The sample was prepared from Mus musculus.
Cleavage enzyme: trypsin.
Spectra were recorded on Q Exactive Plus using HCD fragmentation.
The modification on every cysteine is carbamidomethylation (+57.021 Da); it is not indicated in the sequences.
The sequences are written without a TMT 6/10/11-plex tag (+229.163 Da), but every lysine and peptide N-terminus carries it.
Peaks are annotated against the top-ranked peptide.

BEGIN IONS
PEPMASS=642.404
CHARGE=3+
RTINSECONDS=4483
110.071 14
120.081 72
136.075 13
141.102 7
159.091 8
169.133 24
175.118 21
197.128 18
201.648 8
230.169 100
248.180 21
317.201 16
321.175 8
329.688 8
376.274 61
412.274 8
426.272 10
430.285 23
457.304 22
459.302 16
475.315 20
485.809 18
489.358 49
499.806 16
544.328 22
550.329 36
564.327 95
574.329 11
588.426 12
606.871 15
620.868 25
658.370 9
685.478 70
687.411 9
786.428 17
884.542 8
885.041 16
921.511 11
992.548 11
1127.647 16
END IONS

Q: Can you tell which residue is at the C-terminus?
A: K = lysine.

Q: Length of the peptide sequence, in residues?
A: 10 residues long.

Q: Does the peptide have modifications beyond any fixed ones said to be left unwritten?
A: No, there is none to report.

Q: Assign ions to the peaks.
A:
m/z 120.081: immonium F
m/z 136.075: immonium Y
m/z 169.133: internal PV-CO
m/z 197.128: internal PV
m/z 230.169: whole tag
m/z 376.274: y1
m/z 426.272: b3++
m/z 489.358: y2
m/z 499.806: b4++
m/z 564.327: b5++
m/z 588.426: y3
m/z 620.868: b6++
m/z 685.478: y4
m/z 1127.647: b5

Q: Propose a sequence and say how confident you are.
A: {"YKTFEIPVIK": "almost certain"}

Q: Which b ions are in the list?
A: b3, b4, b5 and b6.

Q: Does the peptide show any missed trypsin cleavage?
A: Number missed: 1, directly after K2.

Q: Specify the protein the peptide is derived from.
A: Antiviral innate immune response receptor RIG-I (Rigi, Q6Q899), residues 880 to 889.